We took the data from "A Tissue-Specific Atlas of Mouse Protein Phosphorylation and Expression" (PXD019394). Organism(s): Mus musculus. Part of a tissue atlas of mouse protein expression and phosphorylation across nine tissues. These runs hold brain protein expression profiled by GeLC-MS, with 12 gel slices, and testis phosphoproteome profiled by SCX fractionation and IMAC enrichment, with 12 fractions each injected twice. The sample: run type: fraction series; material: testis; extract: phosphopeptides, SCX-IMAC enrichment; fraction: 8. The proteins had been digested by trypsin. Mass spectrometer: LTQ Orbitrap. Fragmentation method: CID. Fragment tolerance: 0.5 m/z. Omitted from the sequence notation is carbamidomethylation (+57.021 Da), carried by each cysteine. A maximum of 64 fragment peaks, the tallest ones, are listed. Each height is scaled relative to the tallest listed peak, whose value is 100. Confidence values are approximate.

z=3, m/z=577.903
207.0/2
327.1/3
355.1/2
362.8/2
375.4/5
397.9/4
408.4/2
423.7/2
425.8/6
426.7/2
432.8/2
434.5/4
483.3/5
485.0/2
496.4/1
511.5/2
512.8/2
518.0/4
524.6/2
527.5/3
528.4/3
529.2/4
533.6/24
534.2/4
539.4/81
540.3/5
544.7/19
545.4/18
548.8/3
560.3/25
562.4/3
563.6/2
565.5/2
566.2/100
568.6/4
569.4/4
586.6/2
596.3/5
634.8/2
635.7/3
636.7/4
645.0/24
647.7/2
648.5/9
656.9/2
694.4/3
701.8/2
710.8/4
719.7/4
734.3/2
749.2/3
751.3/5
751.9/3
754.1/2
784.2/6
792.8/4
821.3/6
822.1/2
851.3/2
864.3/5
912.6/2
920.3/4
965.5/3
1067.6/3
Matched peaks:
533.6,y4
648.5,y5
432.8,y7++
645.0,y10++
694.4,y11++
965.5,b8-H2O
Rank 1: ETNVS[+79.9663]KEDTDQEEK
ID confidence: 98%
Elemental formula: C65H107N18O35P
Calculated mass: 1730.6884 Da
Cleavages seen: 5 of 13
Species: Mus musculus
Order not fixed by the main ion series: E1-N3, S5-E7, D8-T9, Q11-K14